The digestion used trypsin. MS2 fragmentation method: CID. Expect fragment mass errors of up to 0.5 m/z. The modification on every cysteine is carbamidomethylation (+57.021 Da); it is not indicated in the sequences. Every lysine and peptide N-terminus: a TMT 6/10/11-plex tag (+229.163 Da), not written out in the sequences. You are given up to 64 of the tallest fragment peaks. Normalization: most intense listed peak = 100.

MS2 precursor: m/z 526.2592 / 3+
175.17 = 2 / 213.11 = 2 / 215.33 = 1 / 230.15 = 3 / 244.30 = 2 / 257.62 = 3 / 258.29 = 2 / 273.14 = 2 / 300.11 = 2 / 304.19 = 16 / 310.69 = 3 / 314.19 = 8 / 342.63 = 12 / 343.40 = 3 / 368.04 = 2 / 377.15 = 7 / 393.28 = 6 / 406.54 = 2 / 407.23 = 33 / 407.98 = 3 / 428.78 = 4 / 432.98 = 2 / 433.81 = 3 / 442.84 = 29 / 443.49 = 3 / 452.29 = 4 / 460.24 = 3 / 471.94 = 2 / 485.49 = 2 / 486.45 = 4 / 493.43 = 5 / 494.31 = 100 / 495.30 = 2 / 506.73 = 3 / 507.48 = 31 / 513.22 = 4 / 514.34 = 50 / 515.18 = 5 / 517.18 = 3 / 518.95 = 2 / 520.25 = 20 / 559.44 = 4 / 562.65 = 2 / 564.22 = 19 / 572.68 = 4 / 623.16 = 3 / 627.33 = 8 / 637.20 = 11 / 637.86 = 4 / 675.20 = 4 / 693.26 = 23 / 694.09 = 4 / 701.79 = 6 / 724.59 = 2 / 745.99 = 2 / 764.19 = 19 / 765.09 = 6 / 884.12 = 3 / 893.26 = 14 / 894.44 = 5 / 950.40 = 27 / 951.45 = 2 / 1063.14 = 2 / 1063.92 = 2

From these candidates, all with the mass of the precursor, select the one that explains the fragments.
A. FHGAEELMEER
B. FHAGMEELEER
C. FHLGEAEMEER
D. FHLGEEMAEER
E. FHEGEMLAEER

Answer: C
Number of matched b and y ions: 12 for A, 11 for B, 22 for C, 18 for D and 10 for E.

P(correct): 99%
Identified fragments: 175.17 -> y1, 257.62 -> b2++, 304.19 -> y2, 314.19 -> b3++, 342.63 -> b4++, 377.15 -> b1, 407.23 -> b5++, 442.84 -> b6++, 507.48 -> b7++, 514.34 -> b2, 515.18 -> b2 isotope, 520.25 -> precursor-H2O+++, 564.22 -> y4, 572.68 -> b8++, 627.33 -> b3, 637.20 -> b9++, 693.26 -> y5, 694.09 -> y5 isotope, 701.79 -> b10++, 764.19 -> y6, 765.09 -> y6 isotope, 893.26 -> y7, 894.44 -> y7 isotope, 950.40 -> y8, 951.45 -> y8 isotope